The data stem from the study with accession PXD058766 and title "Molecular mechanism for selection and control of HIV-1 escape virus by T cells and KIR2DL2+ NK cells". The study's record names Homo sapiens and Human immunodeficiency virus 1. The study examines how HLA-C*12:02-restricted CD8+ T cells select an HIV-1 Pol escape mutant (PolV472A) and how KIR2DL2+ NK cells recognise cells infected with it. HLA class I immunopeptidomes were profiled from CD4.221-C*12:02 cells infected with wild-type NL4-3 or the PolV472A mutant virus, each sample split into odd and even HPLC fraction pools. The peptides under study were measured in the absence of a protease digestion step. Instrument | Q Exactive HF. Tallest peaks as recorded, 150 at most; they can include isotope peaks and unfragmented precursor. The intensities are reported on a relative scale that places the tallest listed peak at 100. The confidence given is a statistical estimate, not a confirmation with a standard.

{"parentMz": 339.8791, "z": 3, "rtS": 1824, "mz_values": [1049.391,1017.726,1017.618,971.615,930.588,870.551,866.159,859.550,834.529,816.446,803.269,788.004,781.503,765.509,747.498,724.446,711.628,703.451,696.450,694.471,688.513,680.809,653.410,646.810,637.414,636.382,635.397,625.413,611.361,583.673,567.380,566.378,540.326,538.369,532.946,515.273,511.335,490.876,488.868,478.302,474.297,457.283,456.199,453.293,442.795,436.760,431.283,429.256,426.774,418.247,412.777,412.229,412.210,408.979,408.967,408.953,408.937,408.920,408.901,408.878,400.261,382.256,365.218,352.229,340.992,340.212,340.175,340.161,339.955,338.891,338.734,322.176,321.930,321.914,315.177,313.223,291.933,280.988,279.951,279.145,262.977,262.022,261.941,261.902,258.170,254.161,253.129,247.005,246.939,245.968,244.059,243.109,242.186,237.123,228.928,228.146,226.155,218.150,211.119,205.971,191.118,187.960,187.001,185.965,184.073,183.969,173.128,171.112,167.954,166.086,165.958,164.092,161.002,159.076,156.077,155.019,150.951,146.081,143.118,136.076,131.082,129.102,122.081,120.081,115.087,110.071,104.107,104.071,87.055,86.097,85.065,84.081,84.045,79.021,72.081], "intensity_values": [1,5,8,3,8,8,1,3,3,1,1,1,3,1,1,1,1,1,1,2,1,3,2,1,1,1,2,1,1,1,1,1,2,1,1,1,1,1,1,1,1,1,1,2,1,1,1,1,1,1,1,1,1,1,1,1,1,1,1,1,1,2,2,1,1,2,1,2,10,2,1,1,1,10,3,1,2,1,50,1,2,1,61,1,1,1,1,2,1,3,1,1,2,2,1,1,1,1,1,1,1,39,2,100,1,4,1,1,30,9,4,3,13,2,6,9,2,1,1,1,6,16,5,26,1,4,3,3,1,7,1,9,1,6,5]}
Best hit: SARPKLKAF
How sure: 99%
Modified residues: none
Theoretical neutral mass: 1016.6131 Da
Cleavages seen: 8 of 8
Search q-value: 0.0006
Protein match: Glutathione S-transferase P (GSTP1, P09211)
Protein positions: 185-193
Protein's organism: Homo sapiens
Neutral mass: 1016.615 Da
Residues the ladder does not order: none
Fragment annotation: 120.08 [imm F], 166.09 [y(1)], 84.08 [imm K-NH3], 930.59 [y(8)], 1017.62 [precursor], 86.10 [imm L/I], 131.08 [a(2)], 315.18 [b(3)], 781.50 [b(7)], 834.53 [b(8)-H2O], 859.55 [y(7)], 653.41 [b(6)], 540.33 [b(5)], 237.12 [y(2)], 159.08 [b(2)], 365.22 [y(3)], 635.40 [b(6)-H2O], 478.30 [y(4)], 625.41 [a(6)], 703.45 [y(6)], 352.23 [y(6)^2], 457.28 [y(8)-NH3^2], 426.77 [b(8)^2], 412.23 [b(4)], 636.38 [b(6)-NH3]